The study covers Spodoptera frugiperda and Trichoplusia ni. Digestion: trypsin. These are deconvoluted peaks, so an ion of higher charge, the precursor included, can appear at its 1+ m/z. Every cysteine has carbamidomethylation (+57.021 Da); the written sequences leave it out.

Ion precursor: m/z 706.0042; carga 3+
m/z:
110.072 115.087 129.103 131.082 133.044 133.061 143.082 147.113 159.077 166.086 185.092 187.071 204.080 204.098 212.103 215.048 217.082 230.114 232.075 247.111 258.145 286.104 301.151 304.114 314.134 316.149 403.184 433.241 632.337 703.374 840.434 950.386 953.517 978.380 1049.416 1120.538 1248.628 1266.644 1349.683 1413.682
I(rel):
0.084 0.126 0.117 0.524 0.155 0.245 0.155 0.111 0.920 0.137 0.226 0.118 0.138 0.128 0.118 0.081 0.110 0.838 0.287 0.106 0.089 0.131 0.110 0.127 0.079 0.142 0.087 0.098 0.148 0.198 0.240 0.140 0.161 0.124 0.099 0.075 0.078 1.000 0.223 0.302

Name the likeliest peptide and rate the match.
1. SAAASSEVM[Oxidation]PTDLHAAQSAQK 0.99

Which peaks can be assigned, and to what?
147.113 y1; 433.241 y4; 632.337 y6; 703.374 y7; 840.434 y8; 953.517 y9; 1266.644 y12; 159.077 b2; 230.114 b3; 301.151 b4; 129.103 y1-H2O; 258.145 y2-NH3; 1248.628 y12-H2O; 1349.683 y13-CH4SO; 212.103 b3-H2O; 131.082 a2; 115.087 internal-AA-CO; 143.082 internal-AA; 217.082 internal-SE; 247.111 internal-VM[Oxidation]; 286.104 internal-SSE-H2O; 304.114 internal-SSE; 314.134 internal-PTD; 316.149 internal-SEV; 403.184 internal-SSEV; 110.072 imm. H